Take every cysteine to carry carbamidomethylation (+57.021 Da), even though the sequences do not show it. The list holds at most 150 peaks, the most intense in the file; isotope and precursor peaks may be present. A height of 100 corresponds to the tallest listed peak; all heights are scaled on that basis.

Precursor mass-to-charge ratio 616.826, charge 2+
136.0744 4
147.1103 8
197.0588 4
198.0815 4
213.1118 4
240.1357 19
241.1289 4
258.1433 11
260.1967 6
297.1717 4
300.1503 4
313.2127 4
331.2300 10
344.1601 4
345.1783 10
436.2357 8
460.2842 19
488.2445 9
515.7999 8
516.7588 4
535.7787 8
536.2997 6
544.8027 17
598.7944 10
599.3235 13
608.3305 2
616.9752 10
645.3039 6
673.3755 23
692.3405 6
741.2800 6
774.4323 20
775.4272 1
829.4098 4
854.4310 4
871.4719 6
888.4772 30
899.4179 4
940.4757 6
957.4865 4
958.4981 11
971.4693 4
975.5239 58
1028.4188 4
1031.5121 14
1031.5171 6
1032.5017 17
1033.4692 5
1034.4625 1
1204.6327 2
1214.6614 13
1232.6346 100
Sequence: GSLSNTNVEALK
Probability correct: 0.99
Modified residues: none
Cleavages seen: 9 of 11
Residues whose order the peaks leave open: G1-S2, N7-V8
Interpreted peaks: 147.1103 is y1, 240.1357 is b3-H2O, 258.1433 is b3, 260.1967 is y2, 331.2300 is y3, 345.1783 is b4, 436.2357 is y8-NH3^2, 460.2842 is y4, 544.8027 is y10^2, 673.3755 is y6, 774.4323 is y7, 888.4772 is y8, 957.4865 is y9-H2O, 958.4981 is y9-NH3, 975.5239 is y9

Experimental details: The proteins had been digested by trypsin.